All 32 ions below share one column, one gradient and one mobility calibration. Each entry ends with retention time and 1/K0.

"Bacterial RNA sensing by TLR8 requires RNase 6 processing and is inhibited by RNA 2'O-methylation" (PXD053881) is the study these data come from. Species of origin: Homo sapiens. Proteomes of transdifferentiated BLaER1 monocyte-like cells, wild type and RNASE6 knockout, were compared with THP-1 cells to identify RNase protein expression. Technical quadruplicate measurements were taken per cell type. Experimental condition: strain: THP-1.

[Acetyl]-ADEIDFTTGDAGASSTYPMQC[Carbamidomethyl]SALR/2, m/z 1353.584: 79.9 min, 1/K0 1.332
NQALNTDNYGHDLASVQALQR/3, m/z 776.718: 56.1 min, 1/K0 1.017
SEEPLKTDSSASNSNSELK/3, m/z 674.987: 14.8 min, 1/K0 0.860
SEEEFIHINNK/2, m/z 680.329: 28.9 min, 1/K0 0.970
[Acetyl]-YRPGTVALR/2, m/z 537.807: 31.5 min, 1/K0 0.875
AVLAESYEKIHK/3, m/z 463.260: 31.9 min, 1/K0 0.788
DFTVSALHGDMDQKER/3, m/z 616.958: 38.8 min, 1/K0 0.886
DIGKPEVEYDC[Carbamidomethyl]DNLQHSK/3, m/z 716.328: 30.3 min, 1/K0 0.976
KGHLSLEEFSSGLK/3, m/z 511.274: 42.7 min, 1/K0 0.802
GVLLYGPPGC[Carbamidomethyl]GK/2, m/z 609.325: 43.2 min, 1/K0 0.919
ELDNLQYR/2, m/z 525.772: 27.4 min, 1/K0 0.855
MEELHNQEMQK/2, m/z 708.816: 9.5 min, 1/K0 0.970
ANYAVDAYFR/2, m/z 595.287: 51.4 min, 1/K0 0.907
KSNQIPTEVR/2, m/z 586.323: 9.3 min, 1/K0 0.909
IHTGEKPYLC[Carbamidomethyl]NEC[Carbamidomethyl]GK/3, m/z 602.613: 9.9 min, 1/K0 0.837
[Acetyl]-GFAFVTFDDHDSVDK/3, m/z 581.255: 75.1 min, 1/K0 0.782
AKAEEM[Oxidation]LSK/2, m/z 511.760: 2.9 min, 1/K0 0.818
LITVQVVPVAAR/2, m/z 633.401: 60.9 min, 1/K0 0.913
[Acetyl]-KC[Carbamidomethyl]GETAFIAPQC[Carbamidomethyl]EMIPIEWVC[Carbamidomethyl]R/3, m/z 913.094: 86.3 min, 1/K0 0.973
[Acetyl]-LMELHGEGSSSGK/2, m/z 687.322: 29.8 min, 1/K0 0.984
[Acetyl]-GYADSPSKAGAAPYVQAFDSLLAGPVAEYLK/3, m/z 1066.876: 92.8 min, 1/K0 1.124
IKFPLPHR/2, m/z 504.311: 27.5 min, 1/K0 0.840
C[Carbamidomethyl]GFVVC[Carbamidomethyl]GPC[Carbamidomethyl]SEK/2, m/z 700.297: 32.9 min, 1/K0 0.951
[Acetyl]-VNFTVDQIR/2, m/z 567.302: 61.9 min, 1/K0 0.888
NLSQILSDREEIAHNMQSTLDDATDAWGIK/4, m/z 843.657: 86.9 min, 1/K0 0.919
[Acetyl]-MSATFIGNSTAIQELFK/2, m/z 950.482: 90.9 min, 1/K0 1.152
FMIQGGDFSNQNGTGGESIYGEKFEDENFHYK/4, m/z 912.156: 69.0 min, 1/K0 1.066
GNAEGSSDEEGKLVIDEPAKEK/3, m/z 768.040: 22.7 min, 1/K0 1.010
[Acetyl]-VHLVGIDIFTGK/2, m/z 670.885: 81.8 min, 1/K0 0.964
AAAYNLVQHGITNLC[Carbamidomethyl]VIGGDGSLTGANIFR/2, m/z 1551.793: 85.3 min, 1/K0 1.493
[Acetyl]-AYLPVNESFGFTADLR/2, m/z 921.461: 86.2 min, 1/K0 1.143
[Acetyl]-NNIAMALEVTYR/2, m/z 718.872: 77.0 min, 1/K0 1.012